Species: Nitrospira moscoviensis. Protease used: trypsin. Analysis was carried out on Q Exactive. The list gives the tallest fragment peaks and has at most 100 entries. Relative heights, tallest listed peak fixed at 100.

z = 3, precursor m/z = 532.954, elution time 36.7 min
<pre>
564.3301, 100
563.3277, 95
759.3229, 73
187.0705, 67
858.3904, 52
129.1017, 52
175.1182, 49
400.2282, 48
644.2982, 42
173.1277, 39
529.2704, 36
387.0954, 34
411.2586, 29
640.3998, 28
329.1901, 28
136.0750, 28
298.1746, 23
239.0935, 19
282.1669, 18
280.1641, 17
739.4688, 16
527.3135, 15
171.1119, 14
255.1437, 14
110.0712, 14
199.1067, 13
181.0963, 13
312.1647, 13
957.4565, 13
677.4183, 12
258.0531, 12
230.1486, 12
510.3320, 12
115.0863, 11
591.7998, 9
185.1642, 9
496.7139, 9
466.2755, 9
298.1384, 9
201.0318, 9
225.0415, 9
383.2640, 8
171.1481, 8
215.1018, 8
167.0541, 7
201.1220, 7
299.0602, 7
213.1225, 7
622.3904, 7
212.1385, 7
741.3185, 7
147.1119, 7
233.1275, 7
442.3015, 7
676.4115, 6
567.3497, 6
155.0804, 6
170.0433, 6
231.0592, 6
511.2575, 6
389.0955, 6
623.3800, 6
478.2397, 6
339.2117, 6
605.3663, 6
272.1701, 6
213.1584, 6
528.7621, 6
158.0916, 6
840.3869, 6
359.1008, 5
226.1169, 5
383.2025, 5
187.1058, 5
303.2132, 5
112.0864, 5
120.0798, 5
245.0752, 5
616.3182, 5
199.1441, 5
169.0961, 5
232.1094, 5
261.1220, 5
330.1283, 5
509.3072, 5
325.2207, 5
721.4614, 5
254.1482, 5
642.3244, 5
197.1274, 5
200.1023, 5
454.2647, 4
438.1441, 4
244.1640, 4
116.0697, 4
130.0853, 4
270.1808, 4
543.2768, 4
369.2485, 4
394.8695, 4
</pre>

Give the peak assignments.
y1: 175.12
y2: 272.17
y3: 329.19
y4: 400.23
y5: 529.27
y6: 644.30
y7: 759.32
y8: 858.39
y9: 957.46
b2: 230.15
b5: 527.31
b6: 640.40
b7: 739.47
y1-17: 158.09
y2-17: 255.14
y3-17: 312.16
y4-17: 383.20
y5-18: 511.26
y7-18: 741.32
y8-18: 840.39
b2-18: 212.14
b2-17: 213.12
b5-18: 509.31
b6-18: 622.39
b7-18: 721.46
b8-17^2: 411.26
internal AGP: 226.12
internal PTV-18: 280.16
internal PTV: 298.17
internal VDD: 330.13
imm. R-17: 112.09

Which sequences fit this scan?
TKPTVLVVDDEAGPR (confident, 98%)

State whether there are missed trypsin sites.
The peptide contains none.

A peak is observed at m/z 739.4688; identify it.
Identity of m/z 739.4688: b7 - the first 7 residues (TKPTVLV), charge 1+.